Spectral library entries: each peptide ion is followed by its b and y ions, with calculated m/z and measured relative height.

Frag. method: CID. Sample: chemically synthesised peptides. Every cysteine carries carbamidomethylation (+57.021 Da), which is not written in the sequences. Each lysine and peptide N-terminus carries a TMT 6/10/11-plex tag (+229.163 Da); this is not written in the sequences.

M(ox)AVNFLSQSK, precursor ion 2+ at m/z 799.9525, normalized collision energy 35
376.276 62 y1
377.206 30 b1
448.243 20 b2
463.308 52 y2
547.311 40 b3
576.335 8 y8++
591.366 44 y3
611.853 6 y9++
661.354 28 b4
678.398 100 y4
808.422 12 b5
921.507 36 b6
938.551 42 y6
1008.539 16 b7
1052.594 96 y7
1136.597 10 b8
1151.662 36 y8
1222.699 50 y9
1223.629 46 b9

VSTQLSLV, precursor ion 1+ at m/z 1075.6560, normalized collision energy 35
329.239 17 b1
416.271 17 b2
517.318 23 b3
645.377 100 b4
758.461 89 b5
845.493 89 b6
958.577 31 b7

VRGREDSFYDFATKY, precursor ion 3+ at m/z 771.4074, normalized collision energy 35
329.239 4 b1
349.735 7 b4++
414.256 3 b5++
471.770 25 b6++
485.340 1 b2
515.286 1 b7++
539.339 3 y2
588.820 2 b8++
640.387 6 y3
670.351 7 b9++
698.462 4 b4
711.424 19 y4
727.865 100 b10++
743.359 2 y10++
801.399 3 b11++
836.918 3 b12++
858.492 49 y5
885.930 1 y12++
914.441 4 y13++
942.532 2 b6
973.519 3 y6
1136.583 2 y7
1283.651 1 y8
1370.683 9 y9
1454.723 1 b10

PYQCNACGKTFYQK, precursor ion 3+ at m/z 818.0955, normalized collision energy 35
376.276 46 y1
490.286 29 b2
504.334 37 y2
618.345 37 b3
636.889 16 y6++
665.400 41 y7++
667.398 65 y3
745.416 51 y8++
769.386 100 b9++
778.376 24 b4
780.934 38 y9++
819.910 10 b10++
837.956 16 y10++
892.418 33 b5
893.444 79 b11++
915.514 62 y5
917.971 78 y11++
963.456 28 b6
974.976 61 b12++
982.000 48 y12++
1039.005 79 b13++
1063.532 34 y13++
1123.486 18 b7
1180.508 9 b8
1272.772 4 y6
1329.793 10 y7
1489.824 6 y8
1537.766 2 b9
1560.861 2 y9
1638.813 2 b10
1674.904 2 y10
1785.882 2 b11
1948.945 1 b12

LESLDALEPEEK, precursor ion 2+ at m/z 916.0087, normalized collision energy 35
343.254 6 b1
376.276 15 y1
472.297 14 b2
487.274 2 y6++
505.318 12 y2
559.329 11 b3
634.361 2 y3
672.413 10 b4
731.414 100 y4
787.440 79 b5
858.477 25 b6
860.456 28 y5
971.561 32 b7
973.540 15 y6
1044.578 59 y7
1100.604 75 b8
1159.604 15 y8
1197.656 1 b9
1272.688 6 y9
1326.699 9 b10
1359.720 12 y10
1455.742 9 b11
1488.763 7 y11

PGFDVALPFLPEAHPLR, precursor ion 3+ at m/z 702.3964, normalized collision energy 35
385.256 8 y3
410.227 23 y7++
466.769 6 y8++
522.315 7 y4
588.830 42 y10++
593.352 6 y5
645.372 8 y11++
646.340 10 b4
722.394 3 y6
730.425 2 y13++
745.408 11 b5
816.445 39 b6
819.447 100 y7
860.967 10 b14++
929.529 96 b7
932.531 10 y8
966.035 4 b16++
1079.600 5 y9
1173.651 11 b9
1176.652 28 y10
1286.735 9 b10

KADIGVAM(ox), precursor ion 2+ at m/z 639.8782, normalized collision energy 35
237.090 4 y2
393.180 5 y4
443.792 6 b4++
472.302 13 b5++
506.264 6 y5
521.837 61 b6++
557.355 100 b7++
587.428 4 b1
621.291 5 y6
658.465 2 b2
773.492 12 b3
886.576 10 b4
943.598 3 b5
1042.666 9 b6
1113.703 7 b7

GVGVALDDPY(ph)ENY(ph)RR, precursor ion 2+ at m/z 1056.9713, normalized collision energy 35
386.260 2 b2
443.282 2 b3
542.350 6 b4
574.250 1 y3
613.387 5 b5
688.293 3 y4
726.471 5 b6
817.335 2 y5
835.834 2 y12++
841.498 50 b7
913.879 2 y14++
956.525 100 b8
969.916 5 b14++
1060.365 11 y6
1157.418 61 y7
1272.445 19 y8
1387.472 2 y9
1425.650 1 b11
1500.556 1 y10
1571.593 1 y11
1727.683 1 y13
1938.824 2 b14